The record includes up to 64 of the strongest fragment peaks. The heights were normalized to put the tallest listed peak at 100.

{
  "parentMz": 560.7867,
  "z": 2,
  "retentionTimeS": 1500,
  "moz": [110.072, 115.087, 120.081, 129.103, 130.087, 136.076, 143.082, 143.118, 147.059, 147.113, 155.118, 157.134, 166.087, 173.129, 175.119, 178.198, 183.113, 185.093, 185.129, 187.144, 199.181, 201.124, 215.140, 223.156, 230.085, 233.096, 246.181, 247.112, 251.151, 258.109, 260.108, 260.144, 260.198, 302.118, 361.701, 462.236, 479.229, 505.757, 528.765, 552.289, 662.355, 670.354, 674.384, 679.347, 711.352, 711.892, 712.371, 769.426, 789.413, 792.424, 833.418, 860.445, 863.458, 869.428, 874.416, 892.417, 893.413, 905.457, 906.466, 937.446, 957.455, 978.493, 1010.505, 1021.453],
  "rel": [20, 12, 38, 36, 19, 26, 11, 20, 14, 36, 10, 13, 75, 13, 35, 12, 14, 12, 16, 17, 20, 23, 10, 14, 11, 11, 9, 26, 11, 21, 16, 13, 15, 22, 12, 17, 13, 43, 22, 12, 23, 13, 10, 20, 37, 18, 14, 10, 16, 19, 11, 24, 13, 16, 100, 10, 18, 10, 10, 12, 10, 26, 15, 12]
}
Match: AADALNSSMLK
P(correct): 0.99
PTMs: none
Precursor error: -0.5 ppm
Matched intensity: 17%
Residues whose order the peaks leave open: N6-M9
Peak assignments: y1 at 147.11; y2 at 260.20; y6 at 679.35; y7 at 792.42; y9 at 978.49; b2 at 143.08; b3 at 258.11; y1-H2O at 129.10; y1-NH3 at 130.09; a2 at 115.09

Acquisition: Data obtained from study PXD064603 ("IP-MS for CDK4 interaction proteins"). In terms of species, the sample is from Homo sapiens. Digestion was done with trypsin. Acquisition: HCD on Orbitrap Fusion Lumos.